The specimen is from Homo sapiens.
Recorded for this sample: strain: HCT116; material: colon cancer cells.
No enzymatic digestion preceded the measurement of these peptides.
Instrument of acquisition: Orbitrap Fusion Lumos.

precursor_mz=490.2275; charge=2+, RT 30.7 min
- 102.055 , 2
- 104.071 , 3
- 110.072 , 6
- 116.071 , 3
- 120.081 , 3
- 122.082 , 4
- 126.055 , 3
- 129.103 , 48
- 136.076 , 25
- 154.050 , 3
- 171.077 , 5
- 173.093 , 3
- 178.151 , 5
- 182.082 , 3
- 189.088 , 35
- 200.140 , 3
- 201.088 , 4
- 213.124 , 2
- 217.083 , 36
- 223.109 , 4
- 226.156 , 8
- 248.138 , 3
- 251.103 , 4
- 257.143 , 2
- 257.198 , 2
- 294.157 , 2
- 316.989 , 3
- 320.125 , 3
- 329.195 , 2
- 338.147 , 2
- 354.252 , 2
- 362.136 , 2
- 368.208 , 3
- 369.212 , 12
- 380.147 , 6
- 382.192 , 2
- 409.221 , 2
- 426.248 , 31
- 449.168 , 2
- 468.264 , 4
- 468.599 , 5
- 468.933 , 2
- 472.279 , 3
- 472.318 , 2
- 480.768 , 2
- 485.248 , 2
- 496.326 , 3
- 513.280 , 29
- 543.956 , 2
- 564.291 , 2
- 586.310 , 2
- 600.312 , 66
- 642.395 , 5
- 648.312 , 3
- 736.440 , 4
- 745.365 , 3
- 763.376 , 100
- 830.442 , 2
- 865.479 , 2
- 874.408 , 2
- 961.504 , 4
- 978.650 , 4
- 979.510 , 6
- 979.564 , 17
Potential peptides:
1. SEYSSPGRP, very high
Modifications: none; Chemical formula: C41H62N12O16; Error: -0.2 ppm; Intensity explained: 64%; Cleavages seen: 6 of 8; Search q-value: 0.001; Protein match: E3 ubiquitin-protein ligase SMURF2 (SMURF2, Q9HAU4); Species: Homo sapiens
Identified fragments: y7 (763.376), y6 (600.312), b2 (217.083), a2 (189.088), y4 (426.248), y5 (513.280), Imm-Y (136.076), b3 (380.147), int(YS) (251.103), int(YS-CO) (223.109), y1 (116.071), y7-H2O (745.365), y5-H2O(2+) (248.138), y8-H2O (874.408), y4-NH3 (409.221), b3-H2O (362.136), y3 (329.195), Imm-E (102.055), y5(2+) (257.143), b4-H2O (449.168), y7(2+) (382.192)